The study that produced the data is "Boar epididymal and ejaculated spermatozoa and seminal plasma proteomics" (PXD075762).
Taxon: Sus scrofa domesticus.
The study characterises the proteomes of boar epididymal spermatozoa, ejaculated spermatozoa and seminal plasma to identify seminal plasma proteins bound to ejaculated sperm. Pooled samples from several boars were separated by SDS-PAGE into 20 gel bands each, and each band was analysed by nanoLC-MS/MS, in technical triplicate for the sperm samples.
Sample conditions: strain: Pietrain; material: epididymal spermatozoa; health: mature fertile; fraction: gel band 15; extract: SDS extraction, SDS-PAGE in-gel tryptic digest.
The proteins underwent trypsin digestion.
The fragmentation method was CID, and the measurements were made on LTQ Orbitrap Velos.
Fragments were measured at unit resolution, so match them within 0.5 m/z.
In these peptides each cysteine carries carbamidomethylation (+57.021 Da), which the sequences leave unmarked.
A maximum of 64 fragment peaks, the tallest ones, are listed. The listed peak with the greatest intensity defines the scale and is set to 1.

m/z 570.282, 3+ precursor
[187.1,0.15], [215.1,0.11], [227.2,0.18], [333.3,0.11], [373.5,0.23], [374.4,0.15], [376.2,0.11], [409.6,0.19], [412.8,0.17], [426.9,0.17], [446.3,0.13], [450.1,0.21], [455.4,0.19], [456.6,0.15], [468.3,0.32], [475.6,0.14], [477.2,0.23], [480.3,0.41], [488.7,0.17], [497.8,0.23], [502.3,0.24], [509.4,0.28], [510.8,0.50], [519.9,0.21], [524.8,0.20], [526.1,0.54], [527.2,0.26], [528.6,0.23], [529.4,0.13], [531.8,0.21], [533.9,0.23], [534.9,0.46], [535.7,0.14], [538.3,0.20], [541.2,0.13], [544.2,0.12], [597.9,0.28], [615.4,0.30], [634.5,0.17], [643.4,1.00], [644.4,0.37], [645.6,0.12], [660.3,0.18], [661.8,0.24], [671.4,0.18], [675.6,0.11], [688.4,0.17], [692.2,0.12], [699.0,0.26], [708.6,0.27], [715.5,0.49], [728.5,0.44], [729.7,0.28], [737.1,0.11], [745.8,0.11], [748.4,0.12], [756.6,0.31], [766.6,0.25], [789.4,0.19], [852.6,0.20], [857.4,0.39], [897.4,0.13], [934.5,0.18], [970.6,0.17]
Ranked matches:
  DVERSQHTLYFGTR | high
Modifications: none | Calculated monoisotopic mass: 1707.8329 Da | Share of listed intensity explained: 34% | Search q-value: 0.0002 | Measured neutral mass: 1707.824 Da
Ions assigned:
| m/z | ion |
|---|---|
| 187.1 | a2 |
| 215.1 | b2 |
| 333.3 | y3 |
| 426.9 | b7²⁺ |
| 468.3 | b8-H2O²⁺ |
| 477.2 | b8²⁺ |
| 480.3 | y4 |
| 497.8 | y8²⁺ |
| 533.9 | b9²⁺ |
| 615.4 | b10²⁺ |
| 643.4 | y5 |
| 644.4 | y5 M+1 |
| 715.5 | b6 |
| 756.6 | y6 |
| 852.6 | b7 |
| 857.4 | y7 |